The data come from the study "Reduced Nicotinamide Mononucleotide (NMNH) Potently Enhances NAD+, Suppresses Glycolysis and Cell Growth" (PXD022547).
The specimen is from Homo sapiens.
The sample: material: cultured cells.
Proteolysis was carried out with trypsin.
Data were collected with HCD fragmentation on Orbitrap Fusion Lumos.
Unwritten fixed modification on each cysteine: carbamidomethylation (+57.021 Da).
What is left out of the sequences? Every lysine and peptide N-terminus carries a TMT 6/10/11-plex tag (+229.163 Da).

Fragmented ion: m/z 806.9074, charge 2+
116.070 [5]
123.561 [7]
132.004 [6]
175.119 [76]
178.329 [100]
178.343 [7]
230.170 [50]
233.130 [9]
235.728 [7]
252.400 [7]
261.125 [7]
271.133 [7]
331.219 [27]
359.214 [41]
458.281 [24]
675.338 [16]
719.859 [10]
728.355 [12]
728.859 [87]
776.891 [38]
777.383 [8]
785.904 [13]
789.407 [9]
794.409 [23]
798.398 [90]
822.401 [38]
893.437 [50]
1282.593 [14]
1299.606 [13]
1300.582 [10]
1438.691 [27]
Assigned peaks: 175.119: y1 | 230.170: tag ion | 233.130: int. PY-CO | 261.125: int. PY | 331.219: y2 | 359.214: b1 | 458.281: b2 | 675.338: b4 | 719.859: b10²⁺ | 794.409: a5 | 798.398: precursor-NH3²⁺ | 822.401: b5 | 893.437: b6 | 1282.593: b9 | 1438.691: b10
Sequences that fit:
- EVCGFAPYERR (99%)
Modifications: only the fixed ones
Precursor error: -1.7 ppm
Share of listed intensity explained: 60%
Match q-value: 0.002
Neutral mass: 1611.800 Da
Residues the ladder does not order: C3-G4, P7-E9